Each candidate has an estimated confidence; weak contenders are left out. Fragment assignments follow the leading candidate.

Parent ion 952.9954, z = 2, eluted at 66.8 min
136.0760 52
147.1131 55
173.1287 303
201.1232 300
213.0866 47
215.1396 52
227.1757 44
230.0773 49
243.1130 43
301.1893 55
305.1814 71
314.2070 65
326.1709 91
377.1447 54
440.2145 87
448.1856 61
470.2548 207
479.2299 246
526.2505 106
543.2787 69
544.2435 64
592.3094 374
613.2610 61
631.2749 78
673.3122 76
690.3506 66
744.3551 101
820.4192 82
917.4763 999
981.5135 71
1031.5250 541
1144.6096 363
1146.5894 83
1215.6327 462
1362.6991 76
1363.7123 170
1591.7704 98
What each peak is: y1 (147.1131), y3 (305.1814), y4 (479.2299), y5 (592.3094), y7 (820.4192), y8 (917.4763), y9 (1031.5250), y10 (1144.6096), y11 (1215.6327), y12 (1362.6991), y14 (1591.7704), b2 (201.1232), b3 (314.2070), b5 (543.2787), b6 (690.3506), b5-NH3 (526.2505), b6-NH3 (673.3122), b7-NH3 (744.3551), a2 (173.1287), PD internal (213.0866), LI internal (227.1757), DN internal (230.0773), PDI internal (326.1709), DNF internal (377.1447), LNPD internal (440.2145), DNFA internal (448.1856)
Rank 1: SLIDNFALNPDILC[Propionamide]SAK [probable]
PTMs: propionamide on C14 | Precursor mass error: +2.6 ppm | Intensity explained: 84% | Bonds covered: 12 of 16 | Protein match: Telomere-associated protein RIF1 (RIF1, Q5UIP0) | Protein positions: 299-315 | Protein's organism: Homo sapiens | Order not fixed by the main ion series: S1-L2, D4-N5, D11-I12, S15-A16

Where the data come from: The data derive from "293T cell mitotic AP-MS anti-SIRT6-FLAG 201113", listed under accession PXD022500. The sample was sourced from Homo sapiens. Recorded for this sample: strain: HEK293T; material: cells; treatment: paclitaxel (mitotic arrest); time: mitosis; medium: DMEM with 10% fetal bovine serum; extract: anti-FLAG immunoprecipitation, in-gel digest. Digested with trypsin. Acquired on Q Exactive HF with HCD.